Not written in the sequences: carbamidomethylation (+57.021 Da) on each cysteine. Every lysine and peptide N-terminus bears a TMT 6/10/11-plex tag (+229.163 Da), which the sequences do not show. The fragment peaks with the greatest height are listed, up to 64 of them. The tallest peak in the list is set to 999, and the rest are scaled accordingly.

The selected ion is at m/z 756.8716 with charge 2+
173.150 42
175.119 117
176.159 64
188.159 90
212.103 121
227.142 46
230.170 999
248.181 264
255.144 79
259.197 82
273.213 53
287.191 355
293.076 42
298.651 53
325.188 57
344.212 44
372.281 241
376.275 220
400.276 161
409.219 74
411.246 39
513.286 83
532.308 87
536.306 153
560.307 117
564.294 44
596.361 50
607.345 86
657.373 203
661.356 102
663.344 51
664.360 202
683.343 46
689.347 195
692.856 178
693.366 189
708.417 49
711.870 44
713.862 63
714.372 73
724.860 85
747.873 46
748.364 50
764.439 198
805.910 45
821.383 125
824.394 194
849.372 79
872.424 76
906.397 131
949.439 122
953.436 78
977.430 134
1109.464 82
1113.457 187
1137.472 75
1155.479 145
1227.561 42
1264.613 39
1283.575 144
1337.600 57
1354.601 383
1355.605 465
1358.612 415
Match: GICECGACK
Probability: 0.99
Close rivals: none found
Modified residues: only the fixed ones
Share of listed intensity explained: 49%
Cleavages seen: 8 of 8
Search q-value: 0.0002
Protein: Integrin beta-1 (Itgb1, P09055)
Residues: 611-619
Species: Mus musculus
Stretches of unproven order: none
Peak identities: whole tag at 230.170, b1 at 287.191, a2 at 372.281, y1 at 376.275, y4 at 664.360, b4 at 689.347, y5 at 824.394, y7 at 1113.457, b2 at 400.276, y2 at 536.306, b7 at 977.430, b6 at 906.397, a5 at 821.383, a7 at 949.439, b3 at 560.307, a4 at 661.356, a3 at 532.308, y3 at 607.345, a1 at 259.197, b5 at 849.372, y6 at 953.436, b8 at 1137.472, prec-NH3²⁺ at 748.364, prec-H2O²⁺ at 747.873

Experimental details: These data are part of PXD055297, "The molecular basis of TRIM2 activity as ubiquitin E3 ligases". The study's record names Homo sapiens and Mus musculus. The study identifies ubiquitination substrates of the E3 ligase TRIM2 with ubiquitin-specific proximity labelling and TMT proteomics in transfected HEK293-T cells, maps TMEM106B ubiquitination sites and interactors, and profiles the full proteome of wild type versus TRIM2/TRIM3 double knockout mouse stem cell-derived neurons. Conditions of this sample: method: TMT isobaric labelling, high pH reversed-phase fractionation, nanoLC-MS/MS DDA; fraction: fraction 10. The proteins had been digested by trypsin. Spectra were acquired by HCD fragmentation.